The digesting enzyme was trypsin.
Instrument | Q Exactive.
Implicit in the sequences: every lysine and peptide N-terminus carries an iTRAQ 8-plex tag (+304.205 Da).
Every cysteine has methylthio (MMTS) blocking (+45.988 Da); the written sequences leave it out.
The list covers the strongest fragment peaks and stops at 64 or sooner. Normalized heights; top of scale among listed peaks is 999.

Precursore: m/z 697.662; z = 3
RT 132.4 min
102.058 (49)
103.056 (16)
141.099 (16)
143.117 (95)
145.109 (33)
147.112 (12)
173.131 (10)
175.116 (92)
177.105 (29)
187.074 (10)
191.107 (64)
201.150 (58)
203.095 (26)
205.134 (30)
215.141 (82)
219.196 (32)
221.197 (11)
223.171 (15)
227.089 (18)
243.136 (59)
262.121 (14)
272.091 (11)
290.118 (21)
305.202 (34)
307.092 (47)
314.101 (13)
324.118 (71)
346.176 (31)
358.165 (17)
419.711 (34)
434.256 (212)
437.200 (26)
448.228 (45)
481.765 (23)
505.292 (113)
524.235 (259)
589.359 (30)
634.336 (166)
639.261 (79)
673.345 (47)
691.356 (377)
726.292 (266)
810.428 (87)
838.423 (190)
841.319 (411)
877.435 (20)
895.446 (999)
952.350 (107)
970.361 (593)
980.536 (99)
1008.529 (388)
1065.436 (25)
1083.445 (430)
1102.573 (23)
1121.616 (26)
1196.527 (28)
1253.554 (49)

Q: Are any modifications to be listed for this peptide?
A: The answer is no.

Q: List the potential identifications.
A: EAEGFGIIEDSDSLCR
Confidence: near certain, 99%

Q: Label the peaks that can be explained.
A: 215.14 = internal-IE-CO, 243.14 = internal-IE, 262.12 = internal-GFG, 307.09 = y2-NH3, 324.12 = y2, 434.26 = b1, 437.20 = y3, 505.29 = b2, 524.24 = y4, 634.34 = b3, 639.26 = y5, 673.35 = b4-H2O, 691.36 = b4, 726.29 = y6, 810.43 = a5, 838.42 = b5, 841.32 = y7, 877.44 = b6-H2O, 895.45 = b6, 952.35 = y8-H2O, 970.36 = y8, 980.54 = a7, 1008.53 = b7, 1065.44 = y9-H2O, 1083.45 = y9, 1121.62 = b8, 1196.53 = y10, 1253.55 = y11

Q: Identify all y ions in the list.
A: y2, y3, y4, y5, y6, y7, y8, y9, y10 and y11.